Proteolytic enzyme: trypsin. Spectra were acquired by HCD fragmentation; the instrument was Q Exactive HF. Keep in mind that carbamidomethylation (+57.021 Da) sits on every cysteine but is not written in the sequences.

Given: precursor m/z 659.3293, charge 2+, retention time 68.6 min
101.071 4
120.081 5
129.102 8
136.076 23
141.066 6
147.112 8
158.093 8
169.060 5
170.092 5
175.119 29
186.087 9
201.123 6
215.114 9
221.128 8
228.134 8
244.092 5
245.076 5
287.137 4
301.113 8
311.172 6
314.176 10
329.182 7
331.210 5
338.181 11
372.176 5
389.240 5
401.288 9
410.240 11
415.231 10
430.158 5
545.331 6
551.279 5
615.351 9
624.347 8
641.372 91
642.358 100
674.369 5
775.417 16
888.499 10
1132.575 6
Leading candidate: ANDELTEGVLEK 99%
Intensity explained: 21%; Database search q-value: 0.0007; Observed mass: 1316.644 Da; Cleavage: one end was not made by the enzyme
Labelled peaks:
- 129.102: y1-H2O
- 147.112: y1
- 158.093: a2
- 169.060: b2-NH3
- 186.087: b2
- 301.113: b3
- 329.182: y6-NH3^2
- 389.240: y3
- 430.158: b4
- 545.331: y5
- 674.369: y6
- 775.417: y7
- 888.499: y8
- 1132.575: y10